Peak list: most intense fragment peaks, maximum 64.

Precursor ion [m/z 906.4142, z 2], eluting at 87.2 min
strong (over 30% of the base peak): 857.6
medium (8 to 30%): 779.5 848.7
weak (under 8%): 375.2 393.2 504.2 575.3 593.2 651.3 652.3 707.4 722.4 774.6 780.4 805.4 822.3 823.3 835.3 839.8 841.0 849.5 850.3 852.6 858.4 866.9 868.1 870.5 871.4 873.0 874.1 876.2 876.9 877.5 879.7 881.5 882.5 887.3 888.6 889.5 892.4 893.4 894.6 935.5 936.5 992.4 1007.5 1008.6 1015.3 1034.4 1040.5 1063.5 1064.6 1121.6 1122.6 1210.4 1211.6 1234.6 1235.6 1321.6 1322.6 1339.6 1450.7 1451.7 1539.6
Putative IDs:
1. S(ph)PPESLNDLGAFESLR (confident)
Formula: C75H119N20O30P
Calculated mass: 1810.8139 Da
Error: -0.0 ppm
Explained intensity: 61%
Backbone bonds with an ion: 9 of 15
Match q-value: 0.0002
Taxon: Mus musculus
Neutral mass: 1810.814 Da
Order not shown by the fragments: S1-P3, D8-L9, F12-E13, S14-R16
Marked peaks: 375.2 = y3, 651.3 = y5, 722.4 = y6, 779.5 = y7, 1007.5 = y9, 1121.6 = y10, 1234.6 = y11, 1321.6 = y12, 1450.7 = y13, 393.2 = b4-H3PO4, 593.2 = b6-H3PO4, 707.4 = b7-H3PO4, 822.3 = b8-H3PO4, 935.5 = b9-H3PO4, 992.4 = b10-H3PO4, 1063.5 = b11-H3PO4, 1210.4 = b12-H3PO4, 1339.6 = b13-H3PO4, 1539.6 = b15-H3PO4, 857.6 = precursor-H3PO4++, 652.3 = y5 M+1, 780.4 = y7 M+1, 936.5 = b9-H3PO4 M+1, 1008.6 = y9 M+1, 1064.6 = b11-H3PO4 M+1, 1122.6 = y10 M+1, 1211.6 = b12-H3PO4 M+1, 1235.6 = y11 M+1, 1322.6 = y12 M+1, 1451.7 = y13 M+1

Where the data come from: This one is from Mus musculus. Global hippocampal phosphoproteome profiling of the 5XFAD familial Alzheimer's disease mouse model versus wild-type mice across three ages (three, six and nine months) with equal numbers of males and females. These runs belong to the nine-month time point. Sample details: material: hippocampus; time: 9 months of age; extract: TiO2-enriched phosphopeptides. Protein cleavage by trypsin. MS instrument: LTQ Orbitrap Elite | fragmentation: CID. Fragments were measured at unit resolution, so match them within 0.5 m/z.